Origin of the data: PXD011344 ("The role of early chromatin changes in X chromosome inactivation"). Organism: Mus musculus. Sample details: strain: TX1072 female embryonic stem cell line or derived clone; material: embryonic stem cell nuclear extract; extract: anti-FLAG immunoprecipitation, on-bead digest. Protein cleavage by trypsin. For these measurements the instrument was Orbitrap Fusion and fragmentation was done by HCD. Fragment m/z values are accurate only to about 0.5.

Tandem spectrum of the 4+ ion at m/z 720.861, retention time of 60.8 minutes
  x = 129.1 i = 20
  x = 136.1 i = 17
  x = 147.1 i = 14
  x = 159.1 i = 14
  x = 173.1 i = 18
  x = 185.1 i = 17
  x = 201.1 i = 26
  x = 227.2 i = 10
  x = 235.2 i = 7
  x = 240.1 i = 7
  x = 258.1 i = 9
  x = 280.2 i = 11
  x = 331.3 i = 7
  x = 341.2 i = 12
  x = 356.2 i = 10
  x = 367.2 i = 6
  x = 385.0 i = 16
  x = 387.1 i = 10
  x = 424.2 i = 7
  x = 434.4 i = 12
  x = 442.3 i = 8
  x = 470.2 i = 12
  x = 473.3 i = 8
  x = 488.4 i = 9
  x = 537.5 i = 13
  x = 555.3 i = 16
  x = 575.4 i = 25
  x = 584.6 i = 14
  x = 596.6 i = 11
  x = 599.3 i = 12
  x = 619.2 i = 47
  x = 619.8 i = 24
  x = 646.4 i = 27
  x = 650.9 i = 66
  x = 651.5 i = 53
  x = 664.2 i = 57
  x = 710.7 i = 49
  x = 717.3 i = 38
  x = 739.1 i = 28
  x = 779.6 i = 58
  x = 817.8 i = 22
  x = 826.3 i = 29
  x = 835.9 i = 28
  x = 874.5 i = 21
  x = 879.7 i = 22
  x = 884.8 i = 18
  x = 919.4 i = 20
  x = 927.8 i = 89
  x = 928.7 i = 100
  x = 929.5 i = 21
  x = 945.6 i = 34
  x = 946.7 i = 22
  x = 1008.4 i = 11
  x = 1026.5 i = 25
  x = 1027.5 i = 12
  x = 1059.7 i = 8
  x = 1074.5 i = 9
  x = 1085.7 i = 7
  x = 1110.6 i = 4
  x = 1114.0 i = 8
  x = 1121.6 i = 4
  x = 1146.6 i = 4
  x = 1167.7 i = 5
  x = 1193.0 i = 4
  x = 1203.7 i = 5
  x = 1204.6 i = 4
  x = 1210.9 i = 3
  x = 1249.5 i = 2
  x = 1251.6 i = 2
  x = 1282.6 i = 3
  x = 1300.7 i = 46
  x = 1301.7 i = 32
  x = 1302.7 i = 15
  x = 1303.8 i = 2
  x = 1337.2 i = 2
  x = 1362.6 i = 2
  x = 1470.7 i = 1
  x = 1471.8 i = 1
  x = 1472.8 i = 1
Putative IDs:
#1 VTPDQEEQVPSISGLPEEAGELSGGKAR (prob. 99%)
Modifications: none
Cleavages seen: 13 of 27
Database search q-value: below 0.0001
From protein: Pleckstrin homology domain-containing family G member 3 (Plekhg3, Q4VAC9)
Stretches of unproven order: V1-T2, P3-V9, G14-L15, G20-L22, G24-R28
Labelled peaks: 488.4 [y5]; 575.4 [y6]; 874.5 [y9]; 945.6 [y10]; 473.3 [y10²⁺]; 1074.5 [y11]; 1203.7 [y12]; 1300.7 [y13]; 650.9 [y13²⁺]; 1470.7 [y15]; 779.6 [y16²⁺]; 835.9 [y17²⁺]; 879.7 [y18²⁺]; 619.2 [y19³⁺]; 201.1 [b2]; 1026.5 [b9]; 280.2 [b3-H2O]; 1008.4 [b9-H2O]; 173.1 [a2]; 927.8 [y19²⁺ or y27³⁺]; 946.7 [y10 M+1]; 1027.5 [b9 M+1]; 1204.6 [y12 M+1]; 1301.7 [y13 M+1]; 1471.8 [y15 M+1]